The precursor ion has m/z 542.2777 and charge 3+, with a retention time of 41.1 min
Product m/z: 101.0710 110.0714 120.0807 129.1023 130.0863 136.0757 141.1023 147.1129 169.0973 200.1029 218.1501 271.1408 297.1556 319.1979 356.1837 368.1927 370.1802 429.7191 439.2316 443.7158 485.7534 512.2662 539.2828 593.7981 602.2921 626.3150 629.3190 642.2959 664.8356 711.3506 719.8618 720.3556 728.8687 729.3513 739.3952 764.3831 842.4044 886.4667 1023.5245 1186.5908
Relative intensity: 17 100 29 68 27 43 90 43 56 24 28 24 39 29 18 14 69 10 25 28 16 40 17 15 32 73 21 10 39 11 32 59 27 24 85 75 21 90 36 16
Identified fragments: y1 at 147.1129, y2 at 218.1501, y3 at 319.1979, y5 at 539.2828, y6 at 626.3150, y7 at 739.3952, y8 at 886.4667, y9 at 1023.5245, y9^2 at 512.2662, y10 at 1186.5908, y10^2 at 593.7981, y11^2 at 629.3190, y12^2 at 664.8356, y13^2 at 728.8687, y14^2 at 764.3831, b2 at 169.0973, b3 at 297.1556, b4 at 368.1927, b5 at 439.2316, b6 at 602.2921, b7^2 at 370.1802, b8^2 at 443.7158, y1-H2O at 129.1023, y1-NH3 at 130.0863, y13-H2O^2 at 719.8618, y13-NH3^2 at 720.3556, a2 at 141.1023, internal-AQ at 200.1029, internal-AQA at 271.1408, Q immonium at 101.0710, H immonium at 110.0714, F immonium at 120.0807, Y immonium at 136.0757
Peptide: PAQAAYHFISGYTAK [99%]
PTMs: none
Elemental formula: C76H109N19O21
Calculated monoisotopic mass: 1623.8045 Da
Precursor error: +4.1 ppm
Explained intensity: 93%
Bonds covered: 13 of 14
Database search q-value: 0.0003
Protein: Phosphoenolpyruvate carboxykinase (ATP) (pckA, F0RDJ9)
Protein positions: 365-379
Taxon: Cellulophaga lytica
Precursor neutral mass: 1623.811 Da
Specificity: one end was not made by the enzyme

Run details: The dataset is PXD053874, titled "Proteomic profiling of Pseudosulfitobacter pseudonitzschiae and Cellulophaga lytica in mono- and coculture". Species listed for the study: Cellulophaga lytica and Pseudosulfitobacter pseudonitzschiae. Conditions of this sample: material: cells from agar colonies; medium: RMAR agar (1.2% agar). Digested with trypsin. Mass spectrometer Orbitrap Exploris 480, fragmentation HCD.